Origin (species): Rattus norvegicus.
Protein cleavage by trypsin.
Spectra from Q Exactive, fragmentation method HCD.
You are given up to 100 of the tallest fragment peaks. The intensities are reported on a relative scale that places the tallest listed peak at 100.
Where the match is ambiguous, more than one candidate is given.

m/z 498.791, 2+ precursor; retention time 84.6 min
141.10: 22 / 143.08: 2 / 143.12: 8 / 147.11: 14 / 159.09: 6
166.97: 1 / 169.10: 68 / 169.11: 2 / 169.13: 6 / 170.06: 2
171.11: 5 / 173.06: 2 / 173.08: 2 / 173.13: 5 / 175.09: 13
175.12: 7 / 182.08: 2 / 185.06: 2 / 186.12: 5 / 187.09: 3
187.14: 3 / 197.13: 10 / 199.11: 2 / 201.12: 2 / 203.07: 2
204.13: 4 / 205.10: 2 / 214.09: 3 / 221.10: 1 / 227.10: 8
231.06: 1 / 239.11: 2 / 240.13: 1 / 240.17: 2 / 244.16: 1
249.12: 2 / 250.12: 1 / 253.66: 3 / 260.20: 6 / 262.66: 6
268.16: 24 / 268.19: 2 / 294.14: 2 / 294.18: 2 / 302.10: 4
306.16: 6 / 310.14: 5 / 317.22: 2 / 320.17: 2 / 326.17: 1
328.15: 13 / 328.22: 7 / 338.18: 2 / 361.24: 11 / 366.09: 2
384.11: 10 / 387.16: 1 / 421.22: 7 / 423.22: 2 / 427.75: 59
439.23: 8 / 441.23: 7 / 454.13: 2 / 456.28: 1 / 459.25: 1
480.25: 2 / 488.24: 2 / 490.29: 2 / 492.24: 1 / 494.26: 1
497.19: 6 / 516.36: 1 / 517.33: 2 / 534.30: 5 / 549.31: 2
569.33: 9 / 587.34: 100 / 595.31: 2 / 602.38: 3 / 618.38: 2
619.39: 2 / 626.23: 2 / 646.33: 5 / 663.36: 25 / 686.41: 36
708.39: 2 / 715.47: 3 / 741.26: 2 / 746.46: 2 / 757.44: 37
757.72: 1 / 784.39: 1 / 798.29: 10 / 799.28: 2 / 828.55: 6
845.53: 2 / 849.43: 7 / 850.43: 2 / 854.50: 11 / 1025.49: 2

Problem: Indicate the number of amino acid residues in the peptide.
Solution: 9 residues in total.

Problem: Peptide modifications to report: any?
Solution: Yes; carbamylation on the N-terminus.

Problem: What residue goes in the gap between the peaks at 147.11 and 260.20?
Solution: Here the gap is 113.09, a match for leucine or isoleucine (L/I) with its residue mass of 113.08.

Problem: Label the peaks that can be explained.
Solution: b1 = 143.08 | y1 = 147.11 | b2 = 240.13 | y2 = 260.20 | internal PAV = 268.16 | y5^2 = 294.18 | internal PET-H2O = 310.14 | internal VPE = 326.17 | internal PET = 328.15 | y3 = 361.24 | y8^2 = 427.75 | internal PETL = 441.23 | y4 = 490.29 | internal PAVPE = 494.26 | y5-H2O = 569.33 | y5 = 587.34 | internal PAVPET = 595.31 | y6 = 686.41 | y7 = 757.44 | y8 = 854.50

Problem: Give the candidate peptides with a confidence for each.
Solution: (+43.01)-VPAVPETLK
Confidence: good, 85%
Close rivals: another sequence or form - speculative, 15%